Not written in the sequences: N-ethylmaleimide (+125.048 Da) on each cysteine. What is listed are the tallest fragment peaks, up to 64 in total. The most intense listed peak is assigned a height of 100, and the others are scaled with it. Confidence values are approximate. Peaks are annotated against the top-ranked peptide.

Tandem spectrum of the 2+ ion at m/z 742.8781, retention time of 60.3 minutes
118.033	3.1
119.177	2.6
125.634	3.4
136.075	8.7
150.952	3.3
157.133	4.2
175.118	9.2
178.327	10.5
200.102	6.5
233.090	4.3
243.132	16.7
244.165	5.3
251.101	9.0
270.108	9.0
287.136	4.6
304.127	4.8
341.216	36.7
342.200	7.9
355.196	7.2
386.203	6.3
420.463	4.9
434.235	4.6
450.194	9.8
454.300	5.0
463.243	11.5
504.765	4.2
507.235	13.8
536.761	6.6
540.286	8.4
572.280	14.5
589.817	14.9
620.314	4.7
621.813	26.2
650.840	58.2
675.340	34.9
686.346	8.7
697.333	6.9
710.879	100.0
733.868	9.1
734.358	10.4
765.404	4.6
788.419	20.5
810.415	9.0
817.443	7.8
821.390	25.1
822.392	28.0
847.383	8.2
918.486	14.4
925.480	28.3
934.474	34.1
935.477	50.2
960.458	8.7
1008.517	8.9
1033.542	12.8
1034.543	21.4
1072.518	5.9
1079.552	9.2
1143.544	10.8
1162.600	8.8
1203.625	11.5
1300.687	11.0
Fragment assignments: 175.118 is y1 +R; 675.340 is y6; 788.419 is y7 +L; 925.480 is y8 +H; 463.243 is y8²⁺; 1072.518 is y9 +M(ox); 536.761 is y9²⁺; 1143.544 is y10 +A; 572.280 is y10²⁺; 621.813 is y11²⁺ +V; 243.132 is b2 +LE; 342.200 is b3 +V; 697.333 is b6 +AM(ox)H; 810.415 is b7 +L; 386.203 is y7-NH3²⁺; 1008.517 is y9-CH4SO; 504.765 is y9-CH4SO²⁺; 1079.552 is y10-CH4SO; 589.817 is y11-CH4SO²⁺; 710.879 is p-CH4SO²⁺; 733.868 is p-H2O²⁺; 734.358 is p-NH3²⁺
Proposed peptide: LEVAM(ox)HLGENTVR
Estimated confidence: 0.99
Not ruled out: none close
Modified residues: oxidation on M5
Chemical formula: C62H105N19O21S
Precursor error: -2.5 ppm
Bonds covered: 7 of 12
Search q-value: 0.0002
Order not shown by the fragments: L1-E2, G8-V12

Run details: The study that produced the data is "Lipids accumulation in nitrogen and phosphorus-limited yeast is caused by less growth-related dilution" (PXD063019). Species in the dataset: Yarrowia lipolytica and Rhodotorula toruloides. Proteins were digested with trypsin. Peptide fragmentation: HCD.